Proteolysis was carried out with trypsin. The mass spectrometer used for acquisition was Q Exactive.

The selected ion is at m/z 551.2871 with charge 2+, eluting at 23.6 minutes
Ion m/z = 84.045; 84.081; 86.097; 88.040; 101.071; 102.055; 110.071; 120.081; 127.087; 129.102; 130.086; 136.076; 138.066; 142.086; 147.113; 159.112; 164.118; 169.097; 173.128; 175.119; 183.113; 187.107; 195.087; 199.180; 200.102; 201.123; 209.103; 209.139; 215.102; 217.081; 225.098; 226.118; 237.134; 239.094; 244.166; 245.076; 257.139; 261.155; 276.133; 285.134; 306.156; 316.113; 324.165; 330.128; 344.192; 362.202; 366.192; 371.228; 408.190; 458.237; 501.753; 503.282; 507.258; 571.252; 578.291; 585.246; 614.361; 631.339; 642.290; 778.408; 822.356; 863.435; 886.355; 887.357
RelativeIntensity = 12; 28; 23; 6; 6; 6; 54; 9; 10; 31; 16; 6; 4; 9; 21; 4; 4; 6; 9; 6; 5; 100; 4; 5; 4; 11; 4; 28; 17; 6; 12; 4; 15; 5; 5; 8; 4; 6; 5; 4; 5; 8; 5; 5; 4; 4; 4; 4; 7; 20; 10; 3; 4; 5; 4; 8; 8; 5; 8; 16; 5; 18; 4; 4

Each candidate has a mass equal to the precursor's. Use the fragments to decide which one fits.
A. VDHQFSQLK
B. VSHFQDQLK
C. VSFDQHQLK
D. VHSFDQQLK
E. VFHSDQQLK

B, peptide VSHFQDQLK.

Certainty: 0.99
Labelled peaks:
imm. Q-17: 84.045
imm. K-17: 84.081
imm. L/I: 86.097
imm. D: 88.040
imm. Q: 101.071
imm. H: 110.071
imm. F: 120.081
y1-18: 129.102
y1-17: 130.086
y1: 147.113
a2: 159.112
b2-18: 169.097
b2: 187.107
SH internal: 225.098
HF-28 internal: 257.139
FQ internal: 276.133
HF internal: 285.134
b3-18: 306.156
b3: 324.165
y3-17: 371.228
y7^2+: 458.237
y8^2+: 501.753
y4: 503.282
y5: 631.339
y6: 778.408
Likely co-fragmented peptide: DVDEAYM(+15.99)NK/2 at m/z 550.73, with b2 215.102, y2 261.155, b3 330.128, y3 408.190, y4 571.252, y5 642.290, y7 886.355